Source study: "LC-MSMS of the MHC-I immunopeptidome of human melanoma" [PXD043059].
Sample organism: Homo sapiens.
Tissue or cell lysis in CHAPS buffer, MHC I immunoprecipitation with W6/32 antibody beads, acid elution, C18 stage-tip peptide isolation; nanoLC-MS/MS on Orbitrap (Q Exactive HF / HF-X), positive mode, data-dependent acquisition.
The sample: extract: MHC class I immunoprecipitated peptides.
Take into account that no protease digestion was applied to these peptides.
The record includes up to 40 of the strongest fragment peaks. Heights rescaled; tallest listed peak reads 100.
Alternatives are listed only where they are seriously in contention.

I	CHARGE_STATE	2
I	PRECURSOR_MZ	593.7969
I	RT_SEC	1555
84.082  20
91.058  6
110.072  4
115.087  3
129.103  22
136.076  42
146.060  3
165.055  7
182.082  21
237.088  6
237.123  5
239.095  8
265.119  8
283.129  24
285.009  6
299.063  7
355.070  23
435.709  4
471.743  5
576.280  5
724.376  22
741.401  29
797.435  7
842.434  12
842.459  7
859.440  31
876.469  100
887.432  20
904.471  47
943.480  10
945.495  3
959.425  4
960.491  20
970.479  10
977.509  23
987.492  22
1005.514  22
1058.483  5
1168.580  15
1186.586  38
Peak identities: 182.082: y1 +Y, 283.129: y2 +T, 959.425: y7, 741.401: b6, 904.471: b7 +Y, 1005.514: b8 +T, 265.119: y2-H2O, 724.376: b6-NH3, 887.432: b7-NH3, 876.469: a7, 1186.586: p, 84.082: imm(K-NH3), 136.076: imm(Y)
Top candidate: KVRENNYTY - 99%
Calculated monoisotopic mass: 1185.5778 Da
Cleavages seen: 4 of 8
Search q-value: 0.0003
Precursor neutral mass: 1185.579 Da
Residues whose order the peaks leave open: K1-V2, R3-N6